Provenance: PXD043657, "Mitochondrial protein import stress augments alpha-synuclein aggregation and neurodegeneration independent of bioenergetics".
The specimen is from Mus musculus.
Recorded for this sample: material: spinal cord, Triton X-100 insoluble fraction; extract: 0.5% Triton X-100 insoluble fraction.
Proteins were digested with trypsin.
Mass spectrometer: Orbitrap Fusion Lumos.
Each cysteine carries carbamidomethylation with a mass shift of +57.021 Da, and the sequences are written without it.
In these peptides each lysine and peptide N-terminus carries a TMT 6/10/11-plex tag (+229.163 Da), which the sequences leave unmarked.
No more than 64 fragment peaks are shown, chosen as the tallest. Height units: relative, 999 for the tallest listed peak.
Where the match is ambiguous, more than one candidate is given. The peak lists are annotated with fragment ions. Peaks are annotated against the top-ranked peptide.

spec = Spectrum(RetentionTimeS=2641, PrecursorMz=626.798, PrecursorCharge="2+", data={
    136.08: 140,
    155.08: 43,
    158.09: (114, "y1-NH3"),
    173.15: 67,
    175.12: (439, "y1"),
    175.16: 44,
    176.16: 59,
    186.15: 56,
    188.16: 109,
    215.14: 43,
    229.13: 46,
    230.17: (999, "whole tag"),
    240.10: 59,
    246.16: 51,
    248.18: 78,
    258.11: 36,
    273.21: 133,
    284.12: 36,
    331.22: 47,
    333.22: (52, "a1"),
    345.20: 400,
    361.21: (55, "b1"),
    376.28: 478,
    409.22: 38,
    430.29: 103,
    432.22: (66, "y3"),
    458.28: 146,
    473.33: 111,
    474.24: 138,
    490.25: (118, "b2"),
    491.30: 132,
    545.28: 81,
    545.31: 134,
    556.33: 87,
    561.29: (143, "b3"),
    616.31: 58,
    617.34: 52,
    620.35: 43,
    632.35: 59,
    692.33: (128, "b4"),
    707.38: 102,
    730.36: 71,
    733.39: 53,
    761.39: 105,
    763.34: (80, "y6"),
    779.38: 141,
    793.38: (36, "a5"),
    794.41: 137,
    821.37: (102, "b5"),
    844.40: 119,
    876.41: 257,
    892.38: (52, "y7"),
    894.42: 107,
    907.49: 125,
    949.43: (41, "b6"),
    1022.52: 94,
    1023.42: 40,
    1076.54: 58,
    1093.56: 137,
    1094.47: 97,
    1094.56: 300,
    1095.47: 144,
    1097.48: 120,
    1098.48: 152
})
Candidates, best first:
  MEAMEQER [confident, 99%]
PTMs: only the fixed ones; Protein match: Rabphilin-3A (Rph3a, P47708); Location: 64-71; Species: Mus musculus
Apparently also in the isolation window: DLSSEDK/2 at m/z 626.35, with y1 376.28, b2 458.28, y2 491.30, b3 545.31, y3 620.35, b4 632.35, y4 707.38, b5 761.39, y5 794.41, b6 876.41, y6 907.49